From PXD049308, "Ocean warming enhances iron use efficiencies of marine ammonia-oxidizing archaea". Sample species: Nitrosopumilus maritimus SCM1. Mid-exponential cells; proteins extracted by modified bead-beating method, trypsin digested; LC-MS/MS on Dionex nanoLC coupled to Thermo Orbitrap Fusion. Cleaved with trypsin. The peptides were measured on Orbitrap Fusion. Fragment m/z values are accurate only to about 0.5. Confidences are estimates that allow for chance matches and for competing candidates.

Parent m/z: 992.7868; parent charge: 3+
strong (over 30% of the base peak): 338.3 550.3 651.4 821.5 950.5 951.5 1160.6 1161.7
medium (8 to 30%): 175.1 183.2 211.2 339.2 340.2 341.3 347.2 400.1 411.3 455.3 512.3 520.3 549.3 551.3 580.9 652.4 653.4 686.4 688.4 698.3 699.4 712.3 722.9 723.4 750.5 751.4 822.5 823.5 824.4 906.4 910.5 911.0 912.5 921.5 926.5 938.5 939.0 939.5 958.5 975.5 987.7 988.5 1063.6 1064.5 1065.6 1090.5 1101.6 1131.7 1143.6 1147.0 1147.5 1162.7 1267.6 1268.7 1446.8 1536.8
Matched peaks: 175.1 is y1 or a2, 338.3 is y2, 400.1 is b4-H2O, 411.3 is y7 2+, 549.3 is b5, 550.3 is y4, 551.3 is y4 isotope, 580.9 is y10 2+, 651.4 is y5, 652.4 is y5 isotope, 712.3 is b6, 750.5 is y6, 751.4 is y6 isotope, 821.5 is y7, 822.5 is y7 isotope, 938.5 is y18 2+, 950.5 is y8, 988.5 is b8, 1063.6 is y9, 1064.5 is y9 isotope, 1101.6 is b9, 1143.6 is y10-NH3, 1160.6 is y10, 1161.7 is y10 isotope, 1536.8 is y14
Peptide call: SDSQMYFELGPGQGDGFPLEAVTPDYR
Probability correct: 99%
PTMs: none; Theoretical neutral mass: 2975.3284 Da; Bonds covered: 13 of 26; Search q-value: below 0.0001; Residues whose order the peaks leave open: S1-M5, F7-E8, G10-Q13, G14-F17, P24-D25, Y26-R27